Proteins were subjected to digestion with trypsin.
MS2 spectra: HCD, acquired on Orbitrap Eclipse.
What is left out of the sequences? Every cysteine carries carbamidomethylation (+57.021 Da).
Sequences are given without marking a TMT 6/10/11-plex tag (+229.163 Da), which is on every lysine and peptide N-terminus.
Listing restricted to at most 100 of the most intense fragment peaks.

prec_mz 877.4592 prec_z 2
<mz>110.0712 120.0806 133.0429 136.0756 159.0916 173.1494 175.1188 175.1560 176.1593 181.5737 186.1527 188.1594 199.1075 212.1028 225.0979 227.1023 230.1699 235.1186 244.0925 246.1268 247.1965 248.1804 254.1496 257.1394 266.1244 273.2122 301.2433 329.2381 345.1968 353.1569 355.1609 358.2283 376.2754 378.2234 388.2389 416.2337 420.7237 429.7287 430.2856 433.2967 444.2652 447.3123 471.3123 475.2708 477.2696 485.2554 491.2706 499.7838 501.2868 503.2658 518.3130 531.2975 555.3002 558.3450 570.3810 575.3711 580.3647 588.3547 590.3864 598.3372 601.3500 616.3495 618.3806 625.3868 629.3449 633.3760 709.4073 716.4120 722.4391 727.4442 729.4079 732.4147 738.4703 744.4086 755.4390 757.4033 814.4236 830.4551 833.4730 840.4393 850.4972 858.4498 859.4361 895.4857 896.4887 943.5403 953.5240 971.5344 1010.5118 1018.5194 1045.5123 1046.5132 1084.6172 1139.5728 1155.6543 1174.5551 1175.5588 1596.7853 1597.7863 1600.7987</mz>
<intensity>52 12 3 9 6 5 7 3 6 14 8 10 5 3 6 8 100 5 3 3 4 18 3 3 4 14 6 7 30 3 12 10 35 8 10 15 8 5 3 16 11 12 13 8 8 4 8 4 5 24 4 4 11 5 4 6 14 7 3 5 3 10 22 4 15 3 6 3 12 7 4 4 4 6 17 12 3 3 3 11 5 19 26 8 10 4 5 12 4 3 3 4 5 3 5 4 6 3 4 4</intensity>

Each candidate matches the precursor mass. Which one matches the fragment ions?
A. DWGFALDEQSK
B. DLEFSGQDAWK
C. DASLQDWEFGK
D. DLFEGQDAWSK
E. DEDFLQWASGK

Final answer: C, DASLQDWEFGK. Number of matched b and y ions: 2 for A, 2 for B, 14 for C, 2 for D and 3 for E.

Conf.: secure
Identified fragments:
y1: 376.28
y2: 433.30
y3: 580.36
y4: 709.41
y5: 895.49
y6: 1010.51
b1: 345.20
b2: 416.23
b3: 503.27
b4: 616.35
b5: 744.41
b6: 859.44
b7: 1045.51
b8: 1174.56
b3-H2O: 485.26
b4-H2O: 598.34
a2: 388.24
a3: 475.27
a4: 588.35
a5: 716.41
immonium F: 120.08
immonium W: 159.09
whole tag: 230.17
b7 M+1: 1046.51